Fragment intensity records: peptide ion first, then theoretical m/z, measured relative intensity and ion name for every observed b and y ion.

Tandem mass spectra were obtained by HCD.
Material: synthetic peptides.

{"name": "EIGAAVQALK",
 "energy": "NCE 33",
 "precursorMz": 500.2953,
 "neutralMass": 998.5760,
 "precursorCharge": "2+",
 "ms2": [[147.113,22,"y1"],[243.134,15,"b2"],[260.197,13,"y2"],[279.684,2,"y5(2+)"],[300.155,4,"b3"],[315.203,5,"y6(2+)"],[331.234,26,"y3"],[350.721,2,"y7(2+)"],[371.193,4,"b4"],[435.774,1,"y9(2+)"],[459.293,36,"y4"],[558.361,46,"y5"],[629.398,74,"y6"],[700.435,11,"y7"],[757.457,100,"y8"],[870.541,1,"y9"]]}

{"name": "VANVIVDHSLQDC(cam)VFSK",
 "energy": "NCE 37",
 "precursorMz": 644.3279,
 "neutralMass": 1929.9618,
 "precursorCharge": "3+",
 "ms2": [[147.113,51,"y1"],[171.113,78,"b2"],[234.145,69,"y2"],[285.156,100,"b3"],[381.213,71,"y3"],[384.224,8,"b4"],[480.282,14,"y4"],[610.790,16,"y10(2+)"],[640.312,22,"y5"],[668.304,15,"y11(2+)"],[717.838,13,"y12(2+)"],[755.339,15,"y6"],[774.380,18,"y13(2+)"],[883.398,17,"y7"],[916.454,5,"y16(2+)"],[996.482,17,"y8"],[1083.514,35,"y9"],[1220.573,12,"y10"],[1335.600,15,"y11"],[1434.668,13,"y12"]]}

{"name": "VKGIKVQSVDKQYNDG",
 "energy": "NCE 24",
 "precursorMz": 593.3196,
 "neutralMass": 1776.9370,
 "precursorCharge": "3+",
 "ms2": [[191.066,7,"y2"],[228.171,12,"b2"],[305.109,3,"y3"],[377.253,2,"b7(2+)"],[398.276,4,"b4"],[420.769,2,"b8(2+)"],[468.173,2,"y4"],[470.303,2,"b9(2+)"],[527.816,3,"b10(2+)"],[655.893,3,"b12(2+)"],[690.841,3,"y12(2+)"],[724.326,1,"y6"],[737.425,6,"b13(2+)"],[775.894,100,"y14(2+)"],[794.446,11,"b14(2+)"],[839.353,9,"y7"],[839.942,11,"y15(2+)"],[938.421,3,"y8"],[1025.453,4,"y9"]]}

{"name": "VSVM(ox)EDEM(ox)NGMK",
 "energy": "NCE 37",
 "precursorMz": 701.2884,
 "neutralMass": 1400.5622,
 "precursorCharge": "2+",
 "ms2": [[147.113,44,"y1"],[187.108,100,"b2"],[278.153,18,"y2"],[286.176,16,"b3"],[335.175,49,"y3"],[433.212,8,"b4"],[449.218,56,"y4"],[558.704,23,"y9(2+)"],[596.253,28,"y5"],[725.296,43,"y6"],[840.323,73,"y7"],[969.365,81,"y8"],[1116.401,43,"y9"],[1215.469,7,"y10"]]}

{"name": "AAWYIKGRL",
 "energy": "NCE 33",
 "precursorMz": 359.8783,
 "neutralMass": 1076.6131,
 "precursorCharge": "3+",
 "ms2": [[132.102,2,"y1"],[143.081,14,"b2"],[237.163,4,"y4(2+)"],[288.203,3,"y2"],[293.705,5,"y5(2+)"],[345.224,34,"y3"],[375.237,16,"y6(2+)"],[468.277,8,"y7(2+)"],[473.319,100,"y4"],[503.795,3,"y8(2+)"],[586.404,86,"y5"],[749.467,94,"y6"],[935.546,2,"y7"]]}

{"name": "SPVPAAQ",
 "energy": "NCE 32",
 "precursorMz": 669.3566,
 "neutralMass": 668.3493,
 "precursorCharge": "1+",
 "ms2": [[147.076,4,"y1"],[185.092,8,"b2"],[218.114,22,"y2"],[284.160,7,"b3"],[289.151,4,"y3"],[381.213,4,"b4"],[386.203,100,"y4"],[452.250,5,"b5"],[485.272,4,"y5"],[523.287,9,"b6"]]}

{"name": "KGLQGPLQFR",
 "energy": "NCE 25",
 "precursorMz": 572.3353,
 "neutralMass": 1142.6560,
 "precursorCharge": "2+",
 "ms2": [[175.119,35,"y1"],[186.124,11,"b2"],[291.174,2,"b6(2+)"],[299.208,26,"b3"],[322.187,12,"y2"],[423.235,6,"y7(2+)"],[427.266,15,"b4"],[450.246,10,"y3"],[479.777,6,"y8(2+)"],[484.288,12,"b5"],[485.279,2,"b9(2+)"],[508.288,2,"y9(2+)"],[563.330,51,"y4"],[660.383,36,"y5"],[694.425,8,"b7"],[717.404,100,"y6"],[822.483,13,"b8"],[845.463,43,"y7"],[958.547,14,"y8"],[969.552,8,"b9"],[1015.568,88,"y9"]]}